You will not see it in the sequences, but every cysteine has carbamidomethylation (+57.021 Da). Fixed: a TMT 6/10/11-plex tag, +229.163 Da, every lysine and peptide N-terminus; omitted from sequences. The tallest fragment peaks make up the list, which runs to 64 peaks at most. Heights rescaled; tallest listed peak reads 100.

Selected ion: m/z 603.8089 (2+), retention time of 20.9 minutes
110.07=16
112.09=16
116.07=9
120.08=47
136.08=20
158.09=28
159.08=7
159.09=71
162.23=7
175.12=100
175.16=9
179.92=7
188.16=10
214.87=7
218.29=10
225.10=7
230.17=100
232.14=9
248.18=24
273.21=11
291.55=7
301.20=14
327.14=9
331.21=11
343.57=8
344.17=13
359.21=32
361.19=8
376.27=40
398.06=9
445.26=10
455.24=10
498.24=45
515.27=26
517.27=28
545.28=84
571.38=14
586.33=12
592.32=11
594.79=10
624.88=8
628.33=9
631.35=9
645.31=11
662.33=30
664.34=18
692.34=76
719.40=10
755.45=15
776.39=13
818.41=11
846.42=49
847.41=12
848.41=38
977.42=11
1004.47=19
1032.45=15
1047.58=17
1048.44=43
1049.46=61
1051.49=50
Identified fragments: y1 (175.12), y2 (361.19), y4 (515.27), y5 (662.33), y7 (848.41), b1 (359.21), b3 (545.28), b4 (692.34), b6 (846.42), y1-NH3 (158.09), y2-NH3 (344.17), y4-NH3 (498.24), y5-NH3 (645.31), a1 (331.21), a3 (517.27), a4 (664.34), precursor-H2O^2 (594.79), imm. R-NH3 (112.09), imm. F (120.08), imm. W (159.09), cleaved tag (230.17)
Best hit: EGEFPGWR
Conf.: 0.95
Could also be: nothing close
Modified residues: only the fixed ones | Monoisotopic mass: 1205.6032 Da | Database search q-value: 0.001 | Species: Gallus gallus | Stretches of unproven order: G2-E3, P5-G6

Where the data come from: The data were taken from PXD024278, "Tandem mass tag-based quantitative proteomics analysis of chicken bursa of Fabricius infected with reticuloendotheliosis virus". The sample was obtained from Gallus gallus. The study examines how reticuloendotheliosis virus infection changes the proteome of the chicken bursa of Fabricius over time. Uninfected control chickens were compared with chickens 7, 14, 21 and 28 days after intraperitoneal infection, three chickens per group, using TMT labelling with all groups pooled in each multiplexed set. Recorded for this sample: strain: specific-pathogen-free chicken; material: bursa of Fabricius; fraction: 8. Proteolysis: trypsin. Instrument and fragmentation method: Q Exactive Plus, HCD.